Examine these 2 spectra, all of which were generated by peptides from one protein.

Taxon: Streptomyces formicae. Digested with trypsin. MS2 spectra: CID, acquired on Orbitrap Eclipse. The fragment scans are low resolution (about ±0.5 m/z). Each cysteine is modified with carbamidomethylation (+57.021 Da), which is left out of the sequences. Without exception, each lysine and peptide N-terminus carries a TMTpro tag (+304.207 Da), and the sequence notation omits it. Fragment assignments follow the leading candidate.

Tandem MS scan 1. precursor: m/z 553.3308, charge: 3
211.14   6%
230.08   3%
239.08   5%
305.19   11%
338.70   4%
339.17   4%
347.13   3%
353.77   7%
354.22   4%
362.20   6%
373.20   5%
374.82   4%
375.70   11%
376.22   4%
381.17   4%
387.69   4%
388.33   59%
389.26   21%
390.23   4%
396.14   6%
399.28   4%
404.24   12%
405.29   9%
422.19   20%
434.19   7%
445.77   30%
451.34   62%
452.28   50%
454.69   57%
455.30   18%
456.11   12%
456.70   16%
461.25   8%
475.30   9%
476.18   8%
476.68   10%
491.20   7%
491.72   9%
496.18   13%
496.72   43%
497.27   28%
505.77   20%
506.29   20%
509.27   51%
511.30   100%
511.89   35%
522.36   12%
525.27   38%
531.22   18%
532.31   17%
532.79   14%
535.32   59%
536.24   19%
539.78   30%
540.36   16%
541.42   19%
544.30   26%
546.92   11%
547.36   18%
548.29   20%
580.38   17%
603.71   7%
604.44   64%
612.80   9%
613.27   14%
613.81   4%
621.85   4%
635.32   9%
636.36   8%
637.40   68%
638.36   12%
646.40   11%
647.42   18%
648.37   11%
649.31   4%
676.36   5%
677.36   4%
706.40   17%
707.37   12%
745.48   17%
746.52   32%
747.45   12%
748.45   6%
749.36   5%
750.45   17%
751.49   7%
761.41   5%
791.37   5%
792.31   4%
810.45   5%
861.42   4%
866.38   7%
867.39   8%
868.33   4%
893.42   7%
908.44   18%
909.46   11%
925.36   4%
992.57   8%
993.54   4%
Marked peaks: 451.34 is y1 +K, 580.38 is y2 +E, 637.40 is y3 +G, 750.45 is y4 +L, 613.27 is y8²⁺, 362.20 is b1 +G, 761.41 is b5, 908.44 is b6 +F, 454.69 is b6²⁺, 511.30 is b7²⁺ +L, 539.78 is b8²⁺ +G, 604.44 is b9²⁺ +E, 445.77 is b6-H2O²⁺, 638.36 is y3+i, 751.49 is y4+i, 909.46 is b6+i
Ranked matches:
  GALNTFLGEK, 95%

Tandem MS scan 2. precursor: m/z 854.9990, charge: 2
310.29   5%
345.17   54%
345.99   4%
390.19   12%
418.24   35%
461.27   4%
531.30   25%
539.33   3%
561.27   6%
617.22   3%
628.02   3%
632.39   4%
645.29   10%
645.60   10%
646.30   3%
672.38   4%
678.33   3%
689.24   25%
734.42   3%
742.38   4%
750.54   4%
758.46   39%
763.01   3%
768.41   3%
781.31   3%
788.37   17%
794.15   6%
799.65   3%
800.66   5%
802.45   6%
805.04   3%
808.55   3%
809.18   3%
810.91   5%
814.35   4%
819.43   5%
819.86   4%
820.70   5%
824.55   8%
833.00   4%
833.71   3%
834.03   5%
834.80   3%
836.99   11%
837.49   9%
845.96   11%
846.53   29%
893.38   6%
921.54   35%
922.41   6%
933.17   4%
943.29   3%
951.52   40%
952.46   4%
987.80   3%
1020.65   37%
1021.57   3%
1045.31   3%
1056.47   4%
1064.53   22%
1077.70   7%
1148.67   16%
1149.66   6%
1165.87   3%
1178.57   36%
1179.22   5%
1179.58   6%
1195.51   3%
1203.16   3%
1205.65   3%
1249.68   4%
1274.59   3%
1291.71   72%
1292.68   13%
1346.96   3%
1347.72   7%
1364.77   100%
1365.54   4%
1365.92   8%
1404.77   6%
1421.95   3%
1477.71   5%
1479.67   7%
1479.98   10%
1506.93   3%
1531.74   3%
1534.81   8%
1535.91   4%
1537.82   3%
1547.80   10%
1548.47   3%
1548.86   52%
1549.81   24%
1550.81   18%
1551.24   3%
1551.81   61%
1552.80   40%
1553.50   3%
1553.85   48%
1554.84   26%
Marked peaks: 345.17 is y3 +GLR, 561.27 is y5 +TD, 632.39 is y6 +A, 689.24 is y7 +G, 788.37 is y8 +V, 951.52 is y9 +Y, 1064.53 is y10 +L, 1178.57 is y11 +N, 1291.71 is y12 +L, 418.24 is b1 +L, 531.30 is b2 +L, 645.29 is b3 +N, 758.46 is b4 +L, 921.54 is b5 +Y, 1020.65 is b6 +V, 1077.70 is b7 +G, 1148.67 is b8 +A, 1249.68 is b9 +T, 1364.77 is b10 +D, 1534.81 is b12 +GL, 672.38 is y7-NH3, 1274.59 is y12-NH3, 1347.72 is b10-NH3, 1404.77 is b11-NH3, 390.19 is a1, 845.96 is prec-H2O²⁺, 922.41 is b5+i, 952.46 is y9+i, 1021.57 is b6+i, 1149.66 is b8+i, 1292.68 is y12+i, 1535.91 is b12+i
Ranked matches:
  LLNLYVGATDGLR, 99%

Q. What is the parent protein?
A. Pantothenate kinase (coaA, A0A291QDS0).

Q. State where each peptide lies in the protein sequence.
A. LLNLYVGATDGLR (74-86), GALNTFLGEK (87-96).

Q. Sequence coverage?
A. The sequence coverage is 23 of 332 residues, equal to 7%.